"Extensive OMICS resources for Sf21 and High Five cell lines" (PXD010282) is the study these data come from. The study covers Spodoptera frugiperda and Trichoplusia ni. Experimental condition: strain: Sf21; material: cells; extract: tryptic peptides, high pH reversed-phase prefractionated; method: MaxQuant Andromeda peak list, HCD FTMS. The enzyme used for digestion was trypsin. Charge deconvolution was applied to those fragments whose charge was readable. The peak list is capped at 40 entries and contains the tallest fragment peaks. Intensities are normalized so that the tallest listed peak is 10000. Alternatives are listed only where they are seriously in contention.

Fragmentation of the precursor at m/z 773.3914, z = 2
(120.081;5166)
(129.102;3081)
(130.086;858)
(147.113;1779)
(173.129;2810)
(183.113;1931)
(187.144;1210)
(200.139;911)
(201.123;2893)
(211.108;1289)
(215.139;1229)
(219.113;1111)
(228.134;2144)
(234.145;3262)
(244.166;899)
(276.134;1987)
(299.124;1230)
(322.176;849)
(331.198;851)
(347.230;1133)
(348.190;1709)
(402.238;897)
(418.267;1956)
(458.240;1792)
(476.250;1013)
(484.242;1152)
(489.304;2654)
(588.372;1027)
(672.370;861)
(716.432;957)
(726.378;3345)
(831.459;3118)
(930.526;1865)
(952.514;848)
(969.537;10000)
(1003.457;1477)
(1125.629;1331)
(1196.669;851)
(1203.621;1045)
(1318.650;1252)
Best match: INN(deam)GSEVDQVAALSK
Match confidence: 0.99
Also possible: none found
Modifications: deamidation on N3
Formula: C64H108N18O26
Theoretical neutral mass: 1544.7682 Da
Precursor mass error: +0.0 ppm
Share of listed intensity explained: 37%
Cleavages seen: 11 of 14
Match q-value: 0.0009
Measured neutral mass: 1544.768 Da
Stretches of unproven order: I1-N2, G4-E6
Annotated peaks:
(120.081;5166) = unknown
(129.102;3081) = y1-H2O
(130.086;858) = y1-NH3
(147.113;1779) = y1
(173.129;2810) = unknown
(183.113;1931) = unknown
(187.144;1210) = unknown
(200.139;911) = a2
(201.123;2893) = unknown
(211.108;1289) = b2-NH3
(215.139;1229) = unknown
(219.113;1111) = unknown
(228.134;2144) = b2
(234.145;3262) = y2
(244.166;899) = unknown
(276.134;1987) = unknown
(299.124;1230) = unknown
(322.176;849) = unknown
(331.198;851) = unknown
(347.230;1133) = y3
(348.190;1709) = unknown
(402.238;897) = unknown
(418.267;1956) = y4
(458.240;1792) = unknown
(476.250;1013) = unknown
(484.242;1152) = unknown
(489.304;2654) = y5
(588.372;1027) = y6
(672.370;861) = unknown
(716.432;957) = y7
(726.378;3345) = unknown
(831.459;3118) = y8
(930.526;1865) = y9
(952.514;848) = unknown
(969.537;10000) = unknown
(1003.457;1477) = unknown
(1125.629;1331) = unknown
(1196.669;851) = unknown
(1203.621;1045) = y12
(1318.650;1252) = y13